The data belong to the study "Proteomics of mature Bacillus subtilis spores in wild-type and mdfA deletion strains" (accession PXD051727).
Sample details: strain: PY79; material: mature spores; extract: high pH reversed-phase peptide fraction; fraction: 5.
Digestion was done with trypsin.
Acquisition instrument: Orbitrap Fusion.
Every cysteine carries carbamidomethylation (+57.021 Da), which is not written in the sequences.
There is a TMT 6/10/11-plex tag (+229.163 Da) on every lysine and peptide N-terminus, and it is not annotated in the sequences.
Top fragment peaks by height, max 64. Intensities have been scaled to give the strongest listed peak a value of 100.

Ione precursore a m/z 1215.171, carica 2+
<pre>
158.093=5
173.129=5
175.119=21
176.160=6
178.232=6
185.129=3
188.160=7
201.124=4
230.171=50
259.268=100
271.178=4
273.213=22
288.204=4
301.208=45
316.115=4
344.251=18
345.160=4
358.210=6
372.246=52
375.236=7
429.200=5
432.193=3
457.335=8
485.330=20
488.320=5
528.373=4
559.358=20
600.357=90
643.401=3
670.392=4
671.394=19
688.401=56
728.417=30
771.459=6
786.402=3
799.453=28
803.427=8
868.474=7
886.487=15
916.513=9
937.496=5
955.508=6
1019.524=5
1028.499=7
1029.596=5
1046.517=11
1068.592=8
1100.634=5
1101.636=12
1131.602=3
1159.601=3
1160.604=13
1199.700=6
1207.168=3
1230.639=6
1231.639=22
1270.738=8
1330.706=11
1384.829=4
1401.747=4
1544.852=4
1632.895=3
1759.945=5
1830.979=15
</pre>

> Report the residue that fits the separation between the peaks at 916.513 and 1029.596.
Between the peaks lies a gap of 113.083, matching leucine or isoleucine (L/I), for which the residue mass is 113.084.

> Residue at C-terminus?
R, that is, arginine.

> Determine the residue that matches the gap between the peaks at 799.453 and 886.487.
The distance between the peaks is 87.034, which fits the residue mass of serine (S), 87.032.

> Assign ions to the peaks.
ion	m/z
y1-NH3	158.093
int IS-CO	173.129
y1	175.119
int AL	185.129
int IS	201.124
cleaved tag	230.171
y2-NH3	271.178
a1	273.213
y2	288.204
b1	301.208
int DEA	316.115
a2	344.251
int CLA	345.160
y3-NH3	358.210
b2	372.246
y3	375.236
int LDEA	429.200
int ASCL	432.193
a3	457.335
b3	485.330
y4	488.320
y5	559.358
b4	600.357
a5	643.401
y6-H2O	670.392
b5	671.394
y6	688.401
b6	728.417
a7	771.459
y7-NH3	786.402
b7	799.453
y7	803.427
b8-H2O	868.474
b8	886.487
y8	916.513
b9-H2O	1028.499
y9	1029.596
b9	1046.517
y10	1100.634
a10	1131.602
b10	1159.601
y11	1199.700
b11	1230.639
y12	1270.738

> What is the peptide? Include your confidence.
AALDAGASCLAVAILDEAISLR (confidence 0.99)